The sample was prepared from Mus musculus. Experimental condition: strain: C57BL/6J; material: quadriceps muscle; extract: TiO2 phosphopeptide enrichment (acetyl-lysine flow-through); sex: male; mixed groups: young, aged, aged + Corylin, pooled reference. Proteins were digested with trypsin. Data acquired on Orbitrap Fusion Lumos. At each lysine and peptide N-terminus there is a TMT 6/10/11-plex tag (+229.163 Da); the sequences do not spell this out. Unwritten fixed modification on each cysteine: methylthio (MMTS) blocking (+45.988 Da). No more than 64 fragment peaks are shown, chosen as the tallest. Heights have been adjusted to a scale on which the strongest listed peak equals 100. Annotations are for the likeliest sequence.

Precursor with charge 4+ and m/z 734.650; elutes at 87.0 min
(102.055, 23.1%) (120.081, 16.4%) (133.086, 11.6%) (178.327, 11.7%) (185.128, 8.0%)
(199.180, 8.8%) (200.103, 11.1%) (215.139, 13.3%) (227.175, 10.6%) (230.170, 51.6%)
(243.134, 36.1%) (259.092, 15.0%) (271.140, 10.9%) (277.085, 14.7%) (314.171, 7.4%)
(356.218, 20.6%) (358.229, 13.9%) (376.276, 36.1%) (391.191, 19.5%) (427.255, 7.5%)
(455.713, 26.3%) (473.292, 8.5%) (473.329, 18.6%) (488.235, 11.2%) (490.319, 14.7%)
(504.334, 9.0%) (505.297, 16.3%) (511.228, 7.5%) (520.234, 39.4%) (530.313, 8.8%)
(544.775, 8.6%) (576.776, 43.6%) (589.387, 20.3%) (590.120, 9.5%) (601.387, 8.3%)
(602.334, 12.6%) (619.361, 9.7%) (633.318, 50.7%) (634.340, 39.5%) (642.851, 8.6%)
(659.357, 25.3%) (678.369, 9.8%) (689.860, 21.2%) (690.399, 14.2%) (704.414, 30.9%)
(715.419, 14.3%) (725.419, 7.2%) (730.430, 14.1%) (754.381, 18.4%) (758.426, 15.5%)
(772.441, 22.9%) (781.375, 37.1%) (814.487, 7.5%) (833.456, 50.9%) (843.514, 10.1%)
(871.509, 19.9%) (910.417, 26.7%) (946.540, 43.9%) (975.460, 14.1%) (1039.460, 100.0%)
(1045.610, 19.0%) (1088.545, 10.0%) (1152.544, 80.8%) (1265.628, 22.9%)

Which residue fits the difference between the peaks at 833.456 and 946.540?
That is a gap of 113.084, so it matches leucine or isoleucine (L/I) (residue mass 113.084).

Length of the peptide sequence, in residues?
22 residues in total.

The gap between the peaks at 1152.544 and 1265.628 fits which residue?
The spacing of 113.084 matches leucine or isoleucine (L/I), whose residue mass is 113.084.

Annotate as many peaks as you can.
589.387	y4
704.414	y5 +D
833.456	y6 +E
946.540	y7 +L
1045.610	y8 +V
358.229	b1 +Q
505.297	b2 +F
634.340	b3 +E
781.375	b4 +M(ox)
910.417	b5 +E
1039.460	b6 +E
1152.544	b7 +L
1265.628	b8 +I
975.460	b6-CH4SO
1088.545	b7-CH4SO
271.140	internal AAQ
314.171	internal ELA
356.218	internal ELI
427.255	internal LELA
530.313	internal DKG
602.334	internal EDK
659.357	internal EDKG
715.419	internal LEDK
102.055	immonium E
120.081	immonium F
230.170	cleaved tag

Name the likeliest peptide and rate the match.
QFEM(ox)EELILELAAQVLEDKGVG, probability 99%

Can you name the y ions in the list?
y4, y5, y6, y7 and y8.

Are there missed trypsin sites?
Yes: after K19 (1 in all).